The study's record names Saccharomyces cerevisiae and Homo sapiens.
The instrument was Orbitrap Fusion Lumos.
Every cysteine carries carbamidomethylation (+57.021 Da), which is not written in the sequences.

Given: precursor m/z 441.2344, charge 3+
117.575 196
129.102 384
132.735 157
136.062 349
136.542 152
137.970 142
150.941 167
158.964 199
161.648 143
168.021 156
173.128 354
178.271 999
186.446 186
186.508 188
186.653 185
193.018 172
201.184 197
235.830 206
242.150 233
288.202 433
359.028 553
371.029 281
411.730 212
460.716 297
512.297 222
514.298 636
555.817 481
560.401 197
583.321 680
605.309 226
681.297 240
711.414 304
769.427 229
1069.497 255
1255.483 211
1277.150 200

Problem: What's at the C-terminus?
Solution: Arginine, written R.

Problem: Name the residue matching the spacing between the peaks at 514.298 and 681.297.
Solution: Observed 166.999, residue mass 166.998, matched to serine (S) with phosphorylation.

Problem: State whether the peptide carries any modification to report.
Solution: Yes. Present: phosphorylation on S7.

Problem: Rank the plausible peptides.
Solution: LSALQKS[Phospho]PELR
Conf.: 0.99

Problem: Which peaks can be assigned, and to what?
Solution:
288.20: y2
514.30: y4
681.30: y5
583.32: y5-H3PO4
711.41: y6-H3PO4
460.72: y7-NH3++
512.30: y9-H3PO4++
555.82: y10-H3PO4++
173.13: a2

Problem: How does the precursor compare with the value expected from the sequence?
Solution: Error in ppm: +0.8 (calculated m/z 441.2340).

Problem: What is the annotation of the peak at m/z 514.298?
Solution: What appears at m/z 514.298 is y4, namely the last 4 residues (PELR), charge 1+.

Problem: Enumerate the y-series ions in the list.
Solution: y2, y4 and y5.